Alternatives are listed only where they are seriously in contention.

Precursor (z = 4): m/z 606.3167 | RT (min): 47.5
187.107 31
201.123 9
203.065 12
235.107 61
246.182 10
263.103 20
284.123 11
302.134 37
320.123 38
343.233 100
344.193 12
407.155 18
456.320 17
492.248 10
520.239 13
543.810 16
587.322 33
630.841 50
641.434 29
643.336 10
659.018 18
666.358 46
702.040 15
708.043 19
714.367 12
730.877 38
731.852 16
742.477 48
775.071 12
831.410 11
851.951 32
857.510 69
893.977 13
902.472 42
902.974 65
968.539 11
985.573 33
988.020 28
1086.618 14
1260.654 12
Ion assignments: 246.182: y2+, 343.233: y3+, 456.320: y4+, 641.434: y6+, 742.477: y7+, 857.510: y8+, 985.573: y9+, 1086.618: y10+, 543.810: y10++, 587.322: y11++, 1260.654: y12+, 630.841: y12++, 666.358: y13++, 730.877: y14++, 851.951: y15++, 902.472: y16++, 775.071: y21+++, 187.107: b2+, 302.134: b3+, 968.539: y9-NH3+, 893.977: y16-NH3++, 284.123: b3-H2O+, 203.065: SD internal, 235.107: DF-CO internal, 263.103: DF internal, 320.123: DFG internal, 344.193: TK(gg) internal, 407.155: SDFG internal, 902.974: y16++ isotope
Top hit: VSDFGLTK(gg)EASSTQDTGKLPVK (0.99)
Intensity explained: 85% | Backbone bonds with an ion: 17 of 21 | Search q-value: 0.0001 | Source protein: Tyrosine-protein kinase CSK (Csk, P41241) | Species: Mus musculus | Measured neutral mass: 2421.238 Da | Order not shown by the fragments: F4-L6, G17-K18, V21-K22

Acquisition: Origin (species): Mus musculus. Urea lysis, DTT reduction, iodoacetamide alkylation, trypsin digestion, C18 desalting, K-ε-GG antibody enrichment (PTMScan); nanoLC on 30 cm C18 column, Q Exactive Plus data-dependent top 10, positive mode. Sample conditions: material: macrophages; treatment: interleukin-4; extract: K-ε-GG ubiquitin remnant peptide enrichment. The proteins had been digested by trypsin. Ion dissociation was performed by HCD.